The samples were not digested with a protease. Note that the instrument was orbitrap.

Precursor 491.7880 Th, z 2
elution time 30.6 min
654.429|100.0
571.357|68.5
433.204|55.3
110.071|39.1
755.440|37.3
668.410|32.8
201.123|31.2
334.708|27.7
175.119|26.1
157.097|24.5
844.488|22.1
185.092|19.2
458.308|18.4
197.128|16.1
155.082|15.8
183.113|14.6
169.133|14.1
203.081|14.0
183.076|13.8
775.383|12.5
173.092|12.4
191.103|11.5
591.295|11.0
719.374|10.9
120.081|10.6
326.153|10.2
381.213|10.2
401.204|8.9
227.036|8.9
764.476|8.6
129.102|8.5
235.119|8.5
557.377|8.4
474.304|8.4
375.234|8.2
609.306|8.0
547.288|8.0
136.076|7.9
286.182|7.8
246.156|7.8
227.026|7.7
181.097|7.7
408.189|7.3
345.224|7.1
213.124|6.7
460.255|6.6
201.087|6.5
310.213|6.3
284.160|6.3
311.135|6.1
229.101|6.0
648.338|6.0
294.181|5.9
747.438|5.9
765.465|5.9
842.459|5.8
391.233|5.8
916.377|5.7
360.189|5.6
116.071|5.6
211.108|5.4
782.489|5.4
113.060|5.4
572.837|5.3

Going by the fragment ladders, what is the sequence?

Precursor (2+) at m/z 491.7880: neutral mass 981.561 Da.

y ions: C-terminus first, starting mass water plus a proton (19.018):
y1 175.119: +156.101 = R
y2 246.156: +71.037 = A
y3 345.224: +99.068 = V
y4 458.308: +113.084 = L/I
y5 557.377: +99.069 = V
y6 654.429: +97.052 = P
y7 782.489: +128.060 = Q
From the final y ion to the whole peptide (MH+): 200.08 = a gap consistent with A + E, or C + P

Putting the steps together: [200.08 Da]QPVLVAR. This is not a full sequence. L stands for leucine or isoleucine, which have the same mass.

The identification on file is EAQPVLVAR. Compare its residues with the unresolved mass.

200.08: EA, 200.080 by calculation
Peptide mass: 981.561 Da (calculated).

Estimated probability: 0.99
Identified fragments:
ion	m/z
a2	173.092
y1	175.119
b2-18	183.076
b2	201.087
y2	246.156
int(PVL)	310.213
b3-18	311.135
y3	345.224
b4-18	408.189
y4	458.308
y5	557.377
y6	654.429
y7-17	765.465
y7	782.489
Further peaks fit a co-eluting peptide: EVSPPVTVR, 2+, precursor 492.28. Ions: y3 375.234, y4 474.304, y5 571.357, y6 668.410, y7 755.440